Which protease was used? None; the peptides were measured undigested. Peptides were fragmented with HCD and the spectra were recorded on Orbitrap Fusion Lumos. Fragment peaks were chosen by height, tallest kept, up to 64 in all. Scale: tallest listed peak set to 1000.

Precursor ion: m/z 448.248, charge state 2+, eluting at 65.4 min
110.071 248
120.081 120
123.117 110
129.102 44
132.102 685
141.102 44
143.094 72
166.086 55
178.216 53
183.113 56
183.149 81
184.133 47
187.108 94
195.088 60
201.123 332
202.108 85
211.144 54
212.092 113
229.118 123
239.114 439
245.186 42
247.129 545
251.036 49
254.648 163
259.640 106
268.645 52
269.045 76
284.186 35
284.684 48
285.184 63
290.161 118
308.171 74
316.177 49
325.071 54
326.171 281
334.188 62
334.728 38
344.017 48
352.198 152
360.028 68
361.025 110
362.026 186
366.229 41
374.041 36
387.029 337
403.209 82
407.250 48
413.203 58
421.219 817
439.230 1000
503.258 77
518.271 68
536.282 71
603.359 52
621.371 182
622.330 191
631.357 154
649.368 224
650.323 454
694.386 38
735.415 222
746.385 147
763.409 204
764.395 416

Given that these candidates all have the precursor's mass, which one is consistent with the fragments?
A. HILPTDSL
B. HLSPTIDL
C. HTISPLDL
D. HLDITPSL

Answer: C

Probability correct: 99%
Ions assigned: 110.071 [imm H] | 132.102 [y1] | 183.113 [IS-18 internal] | 183.149 [PL-28 internal] | 201.123 [IS internal] | 211.144 [PL internal] | 229.118 [y2-18] | 239.114 [b2] | 247.129 [y2] | 259.640 [b5-18^2] | 268.645 [b5^2] | 326.171 [PLD internal] | 334.188 [b3-18] | 352.198 [b3] | 413.203 [SPLD internal] | 421.219 [b4-18] | 439.230 [b4] | 518.271 [b5-18] | 536.282 [b5] | 621.371 [a6] | 631.357 [b6-18] | 649.368 [b6] | 746.385 [b7-18] | 764.395 [b7]